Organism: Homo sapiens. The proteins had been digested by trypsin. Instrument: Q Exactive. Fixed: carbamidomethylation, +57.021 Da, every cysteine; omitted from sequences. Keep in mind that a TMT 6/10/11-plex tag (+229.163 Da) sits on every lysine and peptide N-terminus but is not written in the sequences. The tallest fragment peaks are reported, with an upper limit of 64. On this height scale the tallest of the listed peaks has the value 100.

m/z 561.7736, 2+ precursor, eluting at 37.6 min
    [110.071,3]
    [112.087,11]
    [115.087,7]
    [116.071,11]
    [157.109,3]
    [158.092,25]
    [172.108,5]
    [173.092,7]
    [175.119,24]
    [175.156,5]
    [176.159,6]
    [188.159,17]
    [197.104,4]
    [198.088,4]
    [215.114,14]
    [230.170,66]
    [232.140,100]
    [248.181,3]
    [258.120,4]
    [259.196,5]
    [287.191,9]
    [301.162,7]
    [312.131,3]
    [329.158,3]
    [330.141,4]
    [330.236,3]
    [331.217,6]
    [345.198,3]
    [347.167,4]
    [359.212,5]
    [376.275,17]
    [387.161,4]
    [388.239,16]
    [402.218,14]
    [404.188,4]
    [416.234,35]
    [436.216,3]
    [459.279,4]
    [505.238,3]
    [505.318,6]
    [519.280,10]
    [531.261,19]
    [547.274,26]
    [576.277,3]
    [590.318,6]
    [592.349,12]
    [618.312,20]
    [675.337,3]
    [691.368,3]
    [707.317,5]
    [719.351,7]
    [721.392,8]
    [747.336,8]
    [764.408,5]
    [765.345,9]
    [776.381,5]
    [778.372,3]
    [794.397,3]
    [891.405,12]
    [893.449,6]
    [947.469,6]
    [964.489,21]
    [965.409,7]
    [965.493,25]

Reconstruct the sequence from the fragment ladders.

From precursor m/z 561.7736 and charge 2+, the neutral mass comes to 1121.533 Da.

The y series is read from the C-terminus and starts from water plus a proton (19.018):
y1 175.119: +156.101 = R
y2 232.140: +57.021 = G
y3 347.167: +115.027 = perhaps D
y4 404.188: +57.021 = G
y5 505.238: +101.050 = T
y6 576.277: +71.039 = A
y7 707.317: +131.040 = M
Between the last y ion and the whole peptide (MH+): 415.22 = maybe W, or A + D, or E + G, after taking off the terminal +229.16; order not shown

b ions: N-terminus first, starting mass one proton (1.007):
b1 287.191: +286.184 = G with the terminal +229.16
b2 416.234: +129.043 = E
b3 547.274: +131.040 = M
b4 618.312: +71.038 = A
b6 776.381: +158.069 = maybe A + S, or G + T; order not shown
b7 891.405: +115.024 = perhaps D
(MH+ - H2O) less the final b ion: 213.12 = maybe G + R, or N + V; order not shown

Together the steps give GEMATG(115.024 Da)GR, with each open stretch written as its mass.

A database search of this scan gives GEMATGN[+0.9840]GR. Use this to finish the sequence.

115.024: N[+0.9840], 115.027 by calculation
Its calculated mass is 1121.534 Da, and the precursor gives 1121.533.

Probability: 99%
Ion assignments: 175.119 = y1; 232.140 = y2; 347.167 = y3; 404.188 = y4; 505.238 = y5; 576.277 = y6; 707.317 = y7; 287.191 = b1; 416.234 = b2; 547.274 = b3; 618.312 = b4; 776.381 = b6; 891.405 = b7; 157.109 = y1-18; 158.092 = y1-17; 215.114 = y2-17; 329.158 = y3-18; 330.141 = y3-17; 387.161 = y4-17; 259.196 = a1; 388.239 = a2; 519.280 = a3; 590.318 = a4; 173.092 = internal AT; 112.087 = imm(R-17); 230.170 = cleaved tag